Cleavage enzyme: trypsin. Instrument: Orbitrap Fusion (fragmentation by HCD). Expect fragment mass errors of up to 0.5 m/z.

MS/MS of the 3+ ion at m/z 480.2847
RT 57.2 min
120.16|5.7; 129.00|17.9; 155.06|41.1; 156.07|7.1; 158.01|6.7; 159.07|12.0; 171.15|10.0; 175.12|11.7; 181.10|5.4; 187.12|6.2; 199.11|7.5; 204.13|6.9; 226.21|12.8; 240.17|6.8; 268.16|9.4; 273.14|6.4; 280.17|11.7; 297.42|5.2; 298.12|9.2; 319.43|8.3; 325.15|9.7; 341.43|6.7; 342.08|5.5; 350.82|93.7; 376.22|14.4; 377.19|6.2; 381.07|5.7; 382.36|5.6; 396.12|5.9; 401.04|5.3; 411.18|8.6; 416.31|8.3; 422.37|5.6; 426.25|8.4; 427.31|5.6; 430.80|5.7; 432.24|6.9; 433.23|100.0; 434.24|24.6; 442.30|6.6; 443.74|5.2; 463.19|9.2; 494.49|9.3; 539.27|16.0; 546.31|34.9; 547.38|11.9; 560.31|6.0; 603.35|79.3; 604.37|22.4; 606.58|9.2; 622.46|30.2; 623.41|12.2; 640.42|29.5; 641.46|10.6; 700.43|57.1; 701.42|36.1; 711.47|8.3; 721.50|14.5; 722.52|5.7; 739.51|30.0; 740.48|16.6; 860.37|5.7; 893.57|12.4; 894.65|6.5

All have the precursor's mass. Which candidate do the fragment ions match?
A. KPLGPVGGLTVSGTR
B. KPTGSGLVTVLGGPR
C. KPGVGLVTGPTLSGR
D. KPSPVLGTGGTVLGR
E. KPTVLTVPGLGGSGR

The answer is KPTVLTVPGLGGSGR, option E.

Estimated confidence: near certain, 99%
Fragment ions: [(433.23, "y5"), (350.82, "y8^2+"), (603.35, "y7"), (700.43, "y8"), (546.31, "y6"), (622.46, "b6-H2O"), (739.51, "b7"), (640.42, "b6"), (434.24, "y5 isotope"), (740.48, "b7 isotope"), (539.27, "b5"), (721.50, "b7-H2O"), (376.22, "y4"), (226.21, "b2"), (893.57, "b9"), (547.38, "y6 isotope"), (175.12, "y1"), (641.46, "b6 isotope"), (426.25, "b4"), (416.31, "y5-NH3"), (894.65, "b9 isotope"), (722.52, "b7-H2O isotope")]